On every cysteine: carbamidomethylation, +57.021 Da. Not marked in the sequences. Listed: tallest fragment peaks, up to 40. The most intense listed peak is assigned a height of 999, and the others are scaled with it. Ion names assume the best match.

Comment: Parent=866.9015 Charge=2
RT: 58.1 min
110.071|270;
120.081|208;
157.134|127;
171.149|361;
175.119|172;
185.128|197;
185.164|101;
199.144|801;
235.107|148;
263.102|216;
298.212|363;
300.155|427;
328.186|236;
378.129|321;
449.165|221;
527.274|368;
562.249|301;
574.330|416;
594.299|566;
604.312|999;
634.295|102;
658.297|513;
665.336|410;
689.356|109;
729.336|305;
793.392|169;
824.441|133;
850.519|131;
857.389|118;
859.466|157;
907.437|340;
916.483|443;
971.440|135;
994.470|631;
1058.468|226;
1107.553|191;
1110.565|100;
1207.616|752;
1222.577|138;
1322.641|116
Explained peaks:
120.081,immonium F
157.134,a2
175.119,y1
185.128,b2
300.155,b3
378.129,int(DFD)
449.165,int(ADFD)
562.249,b5
594.299,y6-CH4SO
658.297,y6
665.336,y7-CH4SO
729.336,y7
793.392,y8-CH4SO
857.389,y8
907.437,y9-CH4SO
971.440,y9
994.470,y10-CH4SO
1058.468,y10
1107.553,y11-CH4SO
1222.577,y12-CH4SO
Peptide call: IADFDLSNQAPD[-18.0106]M[+15.9949]AAR
Confidence in the match: 0.80
Lower-ranked matches: none

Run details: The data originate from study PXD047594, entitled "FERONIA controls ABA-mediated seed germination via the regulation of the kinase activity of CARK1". The analysed material came from Arabidopsis thaliana. The sample: material: immunoprecipitated protein; extract: immunoprecipitation, tryptic digest. Digestion of the proteins employed trypsin. Fragmentation by HCD; spectra measured on Q Exactive HF.